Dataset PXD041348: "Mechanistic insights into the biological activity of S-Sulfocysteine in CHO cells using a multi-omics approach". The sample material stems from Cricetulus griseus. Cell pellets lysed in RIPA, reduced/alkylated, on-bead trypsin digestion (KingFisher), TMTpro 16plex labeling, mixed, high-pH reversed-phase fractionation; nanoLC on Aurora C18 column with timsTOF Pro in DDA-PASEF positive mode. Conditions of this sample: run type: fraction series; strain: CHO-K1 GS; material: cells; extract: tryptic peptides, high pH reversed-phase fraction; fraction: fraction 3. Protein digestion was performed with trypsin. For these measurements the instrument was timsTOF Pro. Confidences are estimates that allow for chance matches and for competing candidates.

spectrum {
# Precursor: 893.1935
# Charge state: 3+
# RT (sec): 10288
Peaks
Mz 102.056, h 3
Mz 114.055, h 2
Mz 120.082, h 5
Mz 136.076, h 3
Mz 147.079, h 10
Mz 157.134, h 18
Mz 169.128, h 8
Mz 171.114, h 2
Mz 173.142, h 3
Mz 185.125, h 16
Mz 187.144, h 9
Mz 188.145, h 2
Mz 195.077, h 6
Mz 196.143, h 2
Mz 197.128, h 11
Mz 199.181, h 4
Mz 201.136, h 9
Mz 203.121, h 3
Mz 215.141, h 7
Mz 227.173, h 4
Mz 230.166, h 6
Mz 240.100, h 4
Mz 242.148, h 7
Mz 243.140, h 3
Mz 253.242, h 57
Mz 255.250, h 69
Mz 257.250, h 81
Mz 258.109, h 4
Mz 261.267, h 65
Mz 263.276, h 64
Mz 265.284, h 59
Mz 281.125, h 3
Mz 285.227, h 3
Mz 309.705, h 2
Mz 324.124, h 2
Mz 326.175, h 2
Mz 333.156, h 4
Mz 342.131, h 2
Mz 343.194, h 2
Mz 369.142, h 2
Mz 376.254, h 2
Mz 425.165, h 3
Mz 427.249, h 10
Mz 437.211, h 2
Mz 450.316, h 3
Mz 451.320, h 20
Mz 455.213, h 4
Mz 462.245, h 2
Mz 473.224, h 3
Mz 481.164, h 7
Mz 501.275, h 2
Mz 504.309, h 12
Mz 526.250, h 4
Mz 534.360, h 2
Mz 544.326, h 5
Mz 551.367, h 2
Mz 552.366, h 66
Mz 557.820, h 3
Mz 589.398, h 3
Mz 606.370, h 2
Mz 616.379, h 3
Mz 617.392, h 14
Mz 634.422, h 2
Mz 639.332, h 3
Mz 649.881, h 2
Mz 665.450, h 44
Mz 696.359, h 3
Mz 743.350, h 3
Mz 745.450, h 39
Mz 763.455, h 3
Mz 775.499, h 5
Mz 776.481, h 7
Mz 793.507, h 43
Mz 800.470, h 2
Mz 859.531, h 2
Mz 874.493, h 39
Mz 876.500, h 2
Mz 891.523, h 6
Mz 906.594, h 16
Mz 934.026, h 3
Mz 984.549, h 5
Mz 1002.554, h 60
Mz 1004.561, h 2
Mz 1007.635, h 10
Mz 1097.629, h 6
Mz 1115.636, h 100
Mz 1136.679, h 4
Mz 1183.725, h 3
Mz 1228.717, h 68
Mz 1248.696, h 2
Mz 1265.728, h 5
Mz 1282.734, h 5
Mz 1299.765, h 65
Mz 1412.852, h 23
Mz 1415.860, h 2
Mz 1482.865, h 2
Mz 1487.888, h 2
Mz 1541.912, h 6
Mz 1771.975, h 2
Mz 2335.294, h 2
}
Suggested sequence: [+304.2071]-AQLQEQLLALEETLQITK[+304.2071] [99%]
Modifications: a TMTpro tag on the N-terminus and a TMTpro tag on K18; Chemical formula: C107[13C]14H207N25[15N]4O37; Mass error: +1.0 ppm; Intensity explained: 52%; Precursor neutral mass: 2676.559 Da
Peak labels:
- 1115.636: b7
- 1228.717: b8
- 552.366: y2
- 1299.765: b9
- 1002.554: b6
- 665.450: y3
- 793.507: y4
- 874.493: b5
- 745.450: b4
- 1412.852: b10
- 451.320: y1
- 906.594: y5
- 617.392: b3
- 504.309: b2
- 1007.635: y6
- 776.481: y4-NH3
- 242.148: int(QL)
- 1097.629: b7-H2O
- 1282.734: b9-NH3
- 775.499: y4-H2O
- 984.549: b6-H2O
- 1265.728: y8
- 1136.679: y7
- 258.109: int(QE)
- 199.181: int(LL-CO)
- 227.173: int(LL)
- 589.398: a3
- 102.056: imm. E
- 473.224: int(LEET)
- 534.360: y2-H2O
- 376.254: b1
- 1771.975: b13
- 343.194: int(TLQ)
- 1248.696: y8-NH3